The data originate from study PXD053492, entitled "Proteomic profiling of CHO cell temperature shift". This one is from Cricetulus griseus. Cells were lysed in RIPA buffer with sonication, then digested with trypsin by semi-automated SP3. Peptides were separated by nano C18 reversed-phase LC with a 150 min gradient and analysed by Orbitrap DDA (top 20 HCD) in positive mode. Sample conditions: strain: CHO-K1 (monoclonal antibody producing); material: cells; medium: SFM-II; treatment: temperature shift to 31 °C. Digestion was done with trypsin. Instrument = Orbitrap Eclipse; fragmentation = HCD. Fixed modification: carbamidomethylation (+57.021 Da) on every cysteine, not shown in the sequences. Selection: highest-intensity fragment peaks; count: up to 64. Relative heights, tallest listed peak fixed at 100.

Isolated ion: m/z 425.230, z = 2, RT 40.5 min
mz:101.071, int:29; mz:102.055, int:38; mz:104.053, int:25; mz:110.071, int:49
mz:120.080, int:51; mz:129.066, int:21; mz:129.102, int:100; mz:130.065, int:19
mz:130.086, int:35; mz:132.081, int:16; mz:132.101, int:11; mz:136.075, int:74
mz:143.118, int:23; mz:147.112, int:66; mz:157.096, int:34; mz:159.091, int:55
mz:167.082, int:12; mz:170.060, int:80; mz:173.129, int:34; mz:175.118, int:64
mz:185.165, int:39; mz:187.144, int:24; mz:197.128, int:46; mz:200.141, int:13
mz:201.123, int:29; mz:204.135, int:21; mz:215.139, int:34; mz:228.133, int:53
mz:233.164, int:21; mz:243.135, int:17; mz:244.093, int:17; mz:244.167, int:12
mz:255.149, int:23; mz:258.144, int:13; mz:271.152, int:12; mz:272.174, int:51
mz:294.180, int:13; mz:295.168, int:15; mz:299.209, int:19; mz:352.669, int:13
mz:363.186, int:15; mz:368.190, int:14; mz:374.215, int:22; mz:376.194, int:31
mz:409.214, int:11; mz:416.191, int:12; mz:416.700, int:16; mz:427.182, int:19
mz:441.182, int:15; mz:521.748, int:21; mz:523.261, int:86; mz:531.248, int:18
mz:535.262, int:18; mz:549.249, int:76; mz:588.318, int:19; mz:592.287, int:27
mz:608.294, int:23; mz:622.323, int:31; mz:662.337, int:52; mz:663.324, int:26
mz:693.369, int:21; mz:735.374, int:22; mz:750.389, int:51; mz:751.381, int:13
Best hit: VGAVFGGSR - confident, 99%
Chemical formula: C37H60N12O11 | Calculated mass: 848.4505 Da | Share of listed intensity explained: 28% | Backbone bonds with an ion: 7 of 8 | Species: Cricetulus griseus | Observed mass: 848.445 Da | Order not fixed by the main ion series: none
Ions assigned:
* 129.102 = a2
* 523.261 = y5
* 175.118 = y1
* 228.133 = b3
* 750.389 = y8
* 120.080 = Imm-F
* 157.096 = b2
* 376.194 = y4
* 622.323 = y6
* 693.369 = y7
* 588.318 = b7
* 200.141 = a3